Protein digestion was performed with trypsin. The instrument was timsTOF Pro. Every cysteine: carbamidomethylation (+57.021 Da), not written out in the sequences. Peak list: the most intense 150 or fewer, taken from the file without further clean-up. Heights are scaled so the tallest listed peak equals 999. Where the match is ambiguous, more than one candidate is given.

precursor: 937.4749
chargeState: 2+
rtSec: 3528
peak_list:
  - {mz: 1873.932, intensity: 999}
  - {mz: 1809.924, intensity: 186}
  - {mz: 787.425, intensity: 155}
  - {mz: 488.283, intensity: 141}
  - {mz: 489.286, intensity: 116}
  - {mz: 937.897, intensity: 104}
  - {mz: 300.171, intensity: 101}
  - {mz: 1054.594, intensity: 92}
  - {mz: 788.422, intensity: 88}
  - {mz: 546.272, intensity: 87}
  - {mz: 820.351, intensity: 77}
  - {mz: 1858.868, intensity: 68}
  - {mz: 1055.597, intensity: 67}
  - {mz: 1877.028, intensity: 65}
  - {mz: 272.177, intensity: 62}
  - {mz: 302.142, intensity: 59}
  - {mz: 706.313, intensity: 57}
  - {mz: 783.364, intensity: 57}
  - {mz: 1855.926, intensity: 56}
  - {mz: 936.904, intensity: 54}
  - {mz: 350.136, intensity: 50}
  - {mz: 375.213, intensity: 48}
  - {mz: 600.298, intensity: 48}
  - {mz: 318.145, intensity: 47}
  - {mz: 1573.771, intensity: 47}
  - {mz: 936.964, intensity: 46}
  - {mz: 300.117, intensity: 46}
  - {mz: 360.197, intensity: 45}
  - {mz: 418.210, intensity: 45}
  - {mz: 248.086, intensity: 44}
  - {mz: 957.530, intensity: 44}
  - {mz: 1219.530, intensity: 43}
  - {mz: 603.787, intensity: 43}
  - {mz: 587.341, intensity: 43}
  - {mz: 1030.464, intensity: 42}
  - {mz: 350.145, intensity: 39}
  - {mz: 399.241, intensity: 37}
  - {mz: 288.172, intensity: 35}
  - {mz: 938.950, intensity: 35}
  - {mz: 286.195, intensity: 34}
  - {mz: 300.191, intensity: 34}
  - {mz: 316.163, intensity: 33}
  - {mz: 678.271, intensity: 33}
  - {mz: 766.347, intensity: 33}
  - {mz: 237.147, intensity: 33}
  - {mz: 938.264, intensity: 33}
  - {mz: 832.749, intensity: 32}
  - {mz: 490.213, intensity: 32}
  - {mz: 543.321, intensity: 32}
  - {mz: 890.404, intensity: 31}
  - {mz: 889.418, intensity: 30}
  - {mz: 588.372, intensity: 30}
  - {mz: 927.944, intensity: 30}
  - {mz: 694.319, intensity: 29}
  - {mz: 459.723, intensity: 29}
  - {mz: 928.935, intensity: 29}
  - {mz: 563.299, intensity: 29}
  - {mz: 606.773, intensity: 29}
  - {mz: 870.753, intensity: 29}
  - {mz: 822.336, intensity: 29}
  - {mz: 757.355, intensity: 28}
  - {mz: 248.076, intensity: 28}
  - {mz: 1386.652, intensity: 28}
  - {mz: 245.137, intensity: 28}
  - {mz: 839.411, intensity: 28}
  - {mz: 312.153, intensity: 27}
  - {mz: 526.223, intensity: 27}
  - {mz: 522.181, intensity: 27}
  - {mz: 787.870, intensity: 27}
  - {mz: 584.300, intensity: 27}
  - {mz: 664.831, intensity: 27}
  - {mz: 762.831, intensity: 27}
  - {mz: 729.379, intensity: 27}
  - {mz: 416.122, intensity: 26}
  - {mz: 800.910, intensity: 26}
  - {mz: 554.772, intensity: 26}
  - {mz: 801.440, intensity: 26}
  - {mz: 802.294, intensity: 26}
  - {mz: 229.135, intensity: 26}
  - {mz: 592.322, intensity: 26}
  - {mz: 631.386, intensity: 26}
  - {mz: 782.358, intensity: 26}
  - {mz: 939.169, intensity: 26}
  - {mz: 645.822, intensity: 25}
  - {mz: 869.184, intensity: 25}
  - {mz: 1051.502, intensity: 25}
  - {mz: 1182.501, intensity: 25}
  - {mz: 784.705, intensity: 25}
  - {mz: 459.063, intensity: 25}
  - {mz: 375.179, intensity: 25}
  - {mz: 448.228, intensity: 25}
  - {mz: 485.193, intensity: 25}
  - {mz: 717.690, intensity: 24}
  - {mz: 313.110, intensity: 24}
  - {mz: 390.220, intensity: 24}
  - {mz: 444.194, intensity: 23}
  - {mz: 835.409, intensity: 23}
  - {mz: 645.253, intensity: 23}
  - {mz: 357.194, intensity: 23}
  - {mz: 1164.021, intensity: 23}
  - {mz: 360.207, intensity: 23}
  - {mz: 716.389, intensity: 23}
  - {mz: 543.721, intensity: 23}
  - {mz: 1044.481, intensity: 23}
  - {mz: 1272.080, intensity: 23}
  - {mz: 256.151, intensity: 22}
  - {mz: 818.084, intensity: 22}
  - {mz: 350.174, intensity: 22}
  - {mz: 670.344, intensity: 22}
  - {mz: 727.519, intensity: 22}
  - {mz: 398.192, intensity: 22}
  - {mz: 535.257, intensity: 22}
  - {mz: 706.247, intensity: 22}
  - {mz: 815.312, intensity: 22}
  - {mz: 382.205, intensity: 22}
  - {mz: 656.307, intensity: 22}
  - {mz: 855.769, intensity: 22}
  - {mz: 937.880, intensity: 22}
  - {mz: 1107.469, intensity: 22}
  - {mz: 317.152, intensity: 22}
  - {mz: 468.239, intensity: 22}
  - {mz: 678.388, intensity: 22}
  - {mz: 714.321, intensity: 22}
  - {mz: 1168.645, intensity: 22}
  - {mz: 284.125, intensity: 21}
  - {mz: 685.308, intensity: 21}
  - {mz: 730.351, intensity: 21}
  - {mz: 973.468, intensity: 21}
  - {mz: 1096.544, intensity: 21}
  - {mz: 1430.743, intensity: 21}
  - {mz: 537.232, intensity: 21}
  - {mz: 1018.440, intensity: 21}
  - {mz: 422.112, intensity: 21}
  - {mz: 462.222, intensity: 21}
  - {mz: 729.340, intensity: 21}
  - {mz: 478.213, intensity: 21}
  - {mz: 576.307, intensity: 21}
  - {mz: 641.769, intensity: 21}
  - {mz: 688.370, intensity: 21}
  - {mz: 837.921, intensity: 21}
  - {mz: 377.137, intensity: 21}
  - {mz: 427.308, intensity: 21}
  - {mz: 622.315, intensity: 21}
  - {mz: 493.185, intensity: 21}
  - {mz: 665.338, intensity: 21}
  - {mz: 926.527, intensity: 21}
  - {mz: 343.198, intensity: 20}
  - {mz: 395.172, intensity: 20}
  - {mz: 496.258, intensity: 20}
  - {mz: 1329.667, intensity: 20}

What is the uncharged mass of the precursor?
Neutral mass: 1872.935 Da; formula: (m/z − 1.00728) × 2.

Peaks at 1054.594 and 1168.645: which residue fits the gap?
The interval measures 114.051 and matches asparagine (N), residue mass 114.043.

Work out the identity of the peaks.
488.283 (y4), 587.341 (y5), 716.389 (y6), 787.425 (y7), 957.530 (y9), 1054.594 (y10), 1168.645 (y11), 664.831 (y12++), 787.870 (y14++), 300.171 (b2), 399.241 (b3), 546.272 (b4), 706.313 (b5), 820.351 (b6), 1386.652 (b12), 357.194 (y3-H2O), 576.307 (y11-NH3++), 729.340 (y13-H2O++), 835.409 (y15-H2O++), 272.177 (a2), 928.935 (prec-NH3++), 1873.932 (prec), 360.197 (int. LVM[Oxidation]), 382.205 (int. NPGL), 422.112 (int. M[Oxidation]CN), 665.338 (y12++ isotope), 788.422 (y7 isotope), 1055.597 (y10 isotope)

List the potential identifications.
{"WLVM[Oxidation]CNPGLAEVIAER": "99%"}